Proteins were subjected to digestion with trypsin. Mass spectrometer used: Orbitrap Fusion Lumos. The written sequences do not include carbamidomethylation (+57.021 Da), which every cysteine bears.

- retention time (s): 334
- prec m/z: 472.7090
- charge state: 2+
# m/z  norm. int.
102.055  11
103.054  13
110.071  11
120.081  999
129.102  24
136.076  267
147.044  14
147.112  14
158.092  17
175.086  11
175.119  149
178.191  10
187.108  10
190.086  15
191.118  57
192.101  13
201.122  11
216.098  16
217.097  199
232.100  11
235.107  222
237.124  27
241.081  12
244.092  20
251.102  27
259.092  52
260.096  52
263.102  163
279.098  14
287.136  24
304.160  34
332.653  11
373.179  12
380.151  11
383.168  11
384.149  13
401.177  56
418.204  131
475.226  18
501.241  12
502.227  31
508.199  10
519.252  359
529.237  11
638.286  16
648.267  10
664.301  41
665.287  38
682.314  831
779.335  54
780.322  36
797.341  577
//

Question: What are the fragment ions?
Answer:
- 120.081: Imm-F
- 682.314: y(5)
- 797.341: y(6)
- 519.252: y(4)
- 136.076: Imm-Y
- 235.107: a(2)
- 263.102: b(2)
- 175.119: y(1)
- 418.204: y(3)
- 401.177: y(3)-NH3
- 779.335: y(6)-H2O
- 664.301: y(5)-H2O
- 665.287: y(5)-NH3
- 780.322: y(6)-NH3
- 304.160: y(2)
- 502.227: y(4)-NH3
- 251.102: internal-DY-CO
- 287.136: y(2)-NH3
- 244.092: internal-NE
- 158.092: y(1)-NH3
- 216.098: internal-TN
- 279.098: internal-DY
- 501.241: y(4)-H2O
- 102.055: Imm-E
- 332.653: y(5)-H2O++
- 508.199: internal-YTNE

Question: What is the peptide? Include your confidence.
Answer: FDYTNER
Estimated confidence: 0.99
Alternatives: none

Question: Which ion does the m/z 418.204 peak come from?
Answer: At m/z 418.204 the ion is y(3), which denotes the last 3 residues (NER), charge 1+.

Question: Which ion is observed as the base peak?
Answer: mz=120.081; ion=Imm-F; description=the immonium ion of phenylalanine

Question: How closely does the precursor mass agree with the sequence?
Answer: From the calculated m/z, 472.7091, an error of -0.1 ppm follows.